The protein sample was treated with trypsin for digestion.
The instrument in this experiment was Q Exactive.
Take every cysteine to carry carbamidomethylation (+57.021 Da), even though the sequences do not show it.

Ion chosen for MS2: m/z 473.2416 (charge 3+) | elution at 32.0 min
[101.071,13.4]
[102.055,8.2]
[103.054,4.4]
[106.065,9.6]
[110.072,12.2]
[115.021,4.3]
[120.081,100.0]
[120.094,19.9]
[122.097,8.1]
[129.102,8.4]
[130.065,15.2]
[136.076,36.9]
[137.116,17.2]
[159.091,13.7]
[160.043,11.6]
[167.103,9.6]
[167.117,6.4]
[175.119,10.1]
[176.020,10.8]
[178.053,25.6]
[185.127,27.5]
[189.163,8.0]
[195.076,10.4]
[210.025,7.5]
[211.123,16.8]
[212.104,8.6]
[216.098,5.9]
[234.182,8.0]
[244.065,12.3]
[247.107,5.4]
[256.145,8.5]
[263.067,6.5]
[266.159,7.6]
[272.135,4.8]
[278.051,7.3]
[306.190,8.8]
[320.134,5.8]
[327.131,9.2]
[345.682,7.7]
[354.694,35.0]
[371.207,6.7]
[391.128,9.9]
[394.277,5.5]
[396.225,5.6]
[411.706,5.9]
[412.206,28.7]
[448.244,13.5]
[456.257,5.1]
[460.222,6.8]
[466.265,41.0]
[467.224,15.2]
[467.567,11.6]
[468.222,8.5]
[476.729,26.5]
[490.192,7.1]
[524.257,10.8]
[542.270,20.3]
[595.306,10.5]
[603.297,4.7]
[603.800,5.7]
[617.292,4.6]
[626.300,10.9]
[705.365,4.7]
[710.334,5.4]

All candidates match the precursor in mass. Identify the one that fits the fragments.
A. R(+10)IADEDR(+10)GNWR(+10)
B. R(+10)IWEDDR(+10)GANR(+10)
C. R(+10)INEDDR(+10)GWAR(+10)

Answer: A

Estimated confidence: 99%
Peak annotations:
mz,ion
102.055,imm E
159.091,imm W
167.117,b3-H2O++
185.127,y1
354.694,y5++
371.207,y2
412.206,y6++
466.265,b4
467.567,p-NH3+++
468.222,y3-NH3
476.729,y7++
524.257,b9++
542.270,y4
595.306,b5
617.292,b10++
626.300,y10++
710.334,b6